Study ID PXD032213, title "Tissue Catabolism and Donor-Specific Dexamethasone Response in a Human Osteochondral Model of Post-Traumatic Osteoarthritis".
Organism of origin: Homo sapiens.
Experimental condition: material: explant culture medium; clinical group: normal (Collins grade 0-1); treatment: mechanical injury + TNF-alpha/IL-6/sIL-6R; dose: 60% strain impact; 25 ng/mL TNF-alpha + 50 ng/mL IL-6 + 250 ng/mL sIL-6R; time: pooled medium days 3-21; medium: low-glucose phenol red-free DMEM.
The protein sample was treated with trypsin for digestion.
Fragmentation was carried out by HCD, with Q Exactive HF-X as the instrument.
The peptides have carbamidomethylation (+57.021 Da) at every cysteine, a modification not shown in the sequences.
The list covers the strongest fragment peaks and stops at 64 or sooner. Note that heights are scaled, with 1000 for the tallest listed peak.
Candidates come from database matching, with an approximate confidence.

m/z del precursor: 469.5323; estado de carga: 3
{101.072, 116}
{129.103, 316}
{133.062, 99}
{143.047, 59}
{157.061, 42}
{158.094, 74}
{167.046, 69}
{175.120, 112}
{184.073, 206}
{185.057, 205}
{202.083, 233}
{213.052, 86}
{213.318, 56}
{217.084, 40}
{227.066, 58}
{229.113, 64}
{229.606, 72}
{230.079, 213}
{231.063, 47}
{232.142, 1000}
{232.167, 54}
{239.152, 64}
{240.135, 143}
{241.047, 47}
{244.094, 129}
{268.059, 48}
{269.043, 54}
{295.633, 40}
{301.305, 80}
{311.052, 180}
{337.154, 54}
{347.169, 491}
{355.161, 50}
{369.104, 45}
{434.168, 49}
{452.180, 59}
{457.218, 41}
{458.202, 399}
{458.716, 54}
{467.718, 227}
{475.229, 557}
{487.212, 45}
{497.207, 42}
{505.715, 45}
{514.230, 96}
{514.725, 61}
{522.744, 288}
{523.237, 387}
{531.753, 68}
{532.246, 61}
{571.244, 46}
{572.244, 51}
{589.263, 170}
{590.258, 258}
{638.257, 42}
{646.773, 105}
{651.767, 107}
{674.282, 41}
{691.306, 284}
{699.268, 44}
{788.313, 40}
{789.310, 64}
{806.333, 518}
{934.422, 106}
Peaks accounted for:
- 175.120: y1 +R
- 232.142: y2 +G
- 347.169: y3 +D
- 475.229: y4 +Q
- 590.258: y5 +D
- 295.633: y5^2
- 691.306: y6 +T
- 806.333: y7 +D
- 934.422: y8 +K
- 467.718: y8^2
- 531.753: y9^2 +Q
- 589.263: y10^2 +D
- 646.773: y11^2 +D
- 230.079: b2 +ND
- 158.094: y1-17
- 457.218: y4-18
- 458.202: y4-17
- 229.113: y4-18^2
- 229.606: y4-17^2
- 572.244: y5-18
- 674.282: y6-17
- 337.154: y6-18^2
- 789.310: y7-17
- 458.716: y8-18^2
- 522.744: y9-18^2
- 523.237: y9-17^2
- 638.257: y11-17^2
- 213.052: b2-17
- 699.268: b6-17
- 202.083: a2
- 217.084: int DT
- 231.063: int DD
- 244.094: int DQ
- 101.072: Imm-Q
Call: NDDQKDTDQDGR
Probability: 99%
Modified residues: none | Elemental formula: C52H83N19O27 | Calculated monoisotopic mass: 1405.5706 Da | Bond coverage: 11 of 11 | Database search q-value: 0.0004 | Protein match: Cartilage oligomeric matrix protein (COMP, P49747) | Protein positions: 356-367 | Organism: Homo sapiens | Measured neutral mass: 1405.575 Da | Stretches of unproven order: none